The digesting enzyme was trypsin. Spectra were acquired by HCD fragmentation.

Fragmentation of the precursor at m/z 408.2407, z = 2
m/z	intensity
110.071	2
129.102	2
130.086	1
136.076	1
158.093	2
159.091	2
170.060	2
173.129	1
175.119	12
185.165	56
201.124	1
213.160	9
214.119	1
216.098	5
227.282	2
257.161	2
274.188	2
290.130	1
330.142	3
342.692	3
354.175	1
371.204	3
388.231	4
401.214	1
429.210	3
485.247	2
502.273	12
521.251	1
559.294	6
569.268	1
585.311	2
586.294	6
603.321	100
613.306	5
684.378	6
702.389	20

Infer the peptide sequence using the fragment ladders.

The precursor is at m/z 408.2407, its charge is 2+, and its neutral mass is 814.467 Da.

y fragments, read from the C-terminus, starting with one water and one proton (19.018):
y1 175.119: +156.101 = R
y2 274.188: +99.069 = V
y3 388.231: +114.043 = N
y4 502.273: +114.042 = N
y5 603.321: +101.048 = T
y6 702.389: +99.068 = V
Delta (MH+ - last y): 113.09 = L/I

Matched peptide: LVTNNVR. Calculated mass: 814.466 Da. The masses do not tell L from I, so that choice is not read from the ladders.

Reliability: 99%
Peak annotations: 158.09 is y1-NH3 | 173.13 is VT-CO internal | 175.12 is y1 | 185.17 is a2 | 201.12 is VT internal | 213.16 is b2 | 214.12 is NV internal | 216.10 is TN internal | 257.16 is y2-NH3 | 274.19 is y2 | 330.14 is TNN internal | 342.69 is y6-H2O 2+ | 371.20 is y3-NH3 | 388.23 is y3 | 429.21 is VTNN internal | 485.25 is y4-NH3 | 502.27 is y4 | 585.31 is y5-H2O | 586.29 is y5-NH3 | 603.32 is y5 | 684.38 is y6-H2O | 702.39 is y6